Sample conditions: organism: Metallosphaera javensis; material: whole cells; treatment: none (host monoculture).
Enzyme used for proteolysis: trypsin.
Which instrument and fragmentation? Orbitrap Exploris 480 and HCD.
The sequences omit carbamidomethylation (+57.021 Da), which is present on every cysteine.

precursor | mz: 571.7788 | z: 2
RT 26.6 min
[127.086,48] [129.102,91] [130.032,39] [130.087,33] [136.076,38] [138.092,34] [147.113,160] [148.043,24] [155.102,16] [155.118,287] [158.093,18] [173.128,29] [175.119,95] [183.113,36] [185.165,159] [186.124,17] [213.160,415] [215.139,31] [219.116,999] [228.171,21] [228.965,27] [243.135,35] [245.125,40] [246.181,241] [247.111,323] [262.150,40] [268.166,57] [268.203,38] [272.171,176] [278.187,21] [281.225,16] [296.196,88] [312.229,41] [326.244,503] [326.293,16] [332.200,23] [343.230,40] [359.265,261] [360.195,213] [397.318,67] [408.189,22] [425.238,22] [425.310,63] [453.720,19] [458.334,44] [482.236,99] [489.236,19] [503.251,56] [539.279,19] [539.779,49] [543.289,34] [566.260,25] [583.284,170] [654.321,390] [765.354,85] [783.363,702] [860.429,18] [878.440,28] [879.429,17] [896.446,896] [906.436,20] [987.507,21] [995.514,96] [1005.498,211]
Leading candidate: M[Oxidation]VIEATGYSR
ID confidence: 99%
Competing matches: none close
Modifications: oxidation on M1 | Chemical formula: C48H79N13O17S | Matched intensity: 65% | Bond coverage: 8 of 9 | Measured neutral mass: 1141.543 Da
Labelled peaks: 219.116 = a_2, 896.446 = y_8, 783.363 = y_7, 213.160 = internal VI, 654.321 = y_6, 247.111 = b_2, 360.195 = b_3, 583.284 = y_5, 185.165 = internal VI-CO, 482.236 = y_4, 995.514 = y_9, 175.119 = y_1, 296.196 = b_3-CH4SO, 765.354 = y_7-H2O, 539.779 = precursor-CH4SO²⁺, 262.150 = y_2, 245.125 = y_2-NH3, 136.076 = Y immonium, 183.113 = b_2-CH4SO, 243.135 = internal IE, 215.139 = internal IE-CO, 878.440 = y_8-H2O, 566.260 = y_5-NH3, 332.200 = a_3, 425.238 = b_4-CH4SO, 408.189 = y_3-NH3, 489.236 = b_4, 158.093 = y_1-NH3